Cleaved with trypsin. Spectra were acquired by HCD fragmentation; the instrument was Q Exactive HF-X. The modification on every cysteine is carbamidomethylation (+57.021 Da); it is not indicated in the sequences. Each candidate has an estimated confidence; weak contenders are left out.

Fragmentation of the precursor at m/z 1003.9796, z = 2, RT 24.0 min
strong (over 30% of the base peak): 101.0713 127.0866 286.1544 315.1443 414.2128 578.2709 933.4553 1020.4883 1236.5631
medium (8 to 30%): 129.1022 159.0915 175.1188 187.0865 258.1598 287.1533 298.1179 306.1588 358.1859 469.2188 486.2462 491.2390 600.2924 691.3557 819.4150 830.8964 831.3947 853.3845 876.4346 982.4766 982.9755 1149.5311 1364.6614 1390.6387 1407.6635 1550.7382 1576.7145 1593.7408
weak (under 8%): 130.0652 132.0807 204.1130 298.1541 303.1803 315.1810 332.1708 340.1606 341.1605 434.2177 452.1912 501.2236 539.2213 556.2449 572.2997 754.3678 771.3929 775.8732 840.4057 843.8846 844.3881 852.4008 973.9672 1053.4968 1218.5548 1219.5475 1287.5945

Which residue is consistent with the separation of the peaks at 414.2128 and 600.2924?
Observed difference: 186.0796. Matching residue: tryptophan (W). Residue mass: 186.0793.

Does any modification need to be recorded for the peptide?
Yes. Modification(s): carbamylation on K5.

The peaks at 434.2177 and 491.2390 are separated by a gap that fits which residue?
A gap of 57.0213 fits glycine (G), residue mass 57.0215.

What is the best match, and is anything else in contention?
VWQWK[Carbamyl]SESGGQISGQMR (90%)

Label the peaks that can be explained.
101.0713 [Imm-Q], 159.0915 [Imm-W], 175.1188 [y1], 258.1598 [a2], 286.1544 [b2], 306.1588 [y2], 315.1443 [int(WQ)], 358.1859 [int(WK[Carbamyl])], 414.2128 [b3], 434.2177 [y3], 486.2462 [int(QWK[Carbamyl])], 491.2390 [y4], 501.2236 [int(WQW)], 572.2997 [a4], 578.2709 [y5], 600.2924 [b4], 691.3557 [y6], 754.3678 [b5-17], 771.3929 [b5], 819.4150 [y7], 852.4008 [y15-18^2+], 876.4346 [y8], 933.4553 [y9], 1020.4883 [y10], 1149.5311 [y11], 1218.5548 [y12-18], 1219.5475 [y12-18 isotope], 1236.5631 [y12], 1390.6387 [y13-17], 1407.6635 [y13], 1576.7145 [y14-17], 1593.7408 [y14]